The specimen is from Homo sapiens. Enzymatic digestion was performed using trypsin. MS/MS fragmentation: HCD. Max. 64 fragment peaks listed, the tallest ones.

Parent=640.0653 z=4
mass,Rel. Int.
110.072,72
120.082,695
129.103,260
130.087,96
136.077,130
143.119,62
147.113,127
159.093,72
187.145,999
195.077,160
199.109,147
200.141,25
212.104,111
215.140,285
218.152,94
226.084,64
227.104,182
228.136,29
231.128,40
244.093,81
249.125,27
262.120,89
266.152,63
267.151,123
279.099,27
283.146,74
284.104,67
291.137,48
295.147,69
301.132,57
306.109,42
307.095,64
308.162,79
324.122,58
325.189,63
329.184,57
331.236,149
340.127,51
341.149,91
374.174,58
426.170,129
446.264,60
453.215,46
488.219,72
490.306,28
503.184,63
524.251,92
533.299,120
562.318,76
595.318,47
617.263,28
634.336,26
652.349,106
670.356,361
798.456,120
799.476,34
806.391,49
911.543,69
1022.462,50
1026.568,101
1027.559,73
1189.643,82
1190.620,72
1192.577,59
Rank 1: TLNPEFNEEFFYDIKHSDLAK
Posterior probability: 0.99
Chemical formula: C118H169N27O37
Monoisotopic mass: 2556.2173 Da
Share of listed intensity explained: 78%
Backbone bonds with an ion: 12 of 20
Organism: Homo sapiens
Ions assigned: 110.072: immonium H, 120.082: immonium F, 129.103: y1-H2O, 130.087: y1-NH3, 136.077: immonium Y, 147.113: y1, 187.145: a2, 199.109: int. PE-CO, 200.141: y2-H2O, 212.104: int. NP, 215.140: b2, 218.152: y2, 226.084: int. NE-H2O, 227.104: int. PE, 228.136: int. LN, 244.093: int. NE, 262.120: int. FN, 267.151: y5++, 279.099: int. YD, 295.147: int. FF, 325.189: int. LNP, 329.184: b3, 331.236: y3, 340.127: int. HSD, 341.149: int. NPE, 374.174: int. PEF, 426.170: int. FYD, 446.264: y4, 453.215: int. HSDL, 488.219: int. NPEF, 533.299: y5, 595.318: y10++, 617.263: int. PEFNE, 652.349: y6-H2O, 670.356: y6, 798.456: y7, 911.543: y8, 1026.568: y9, 1189.643: y10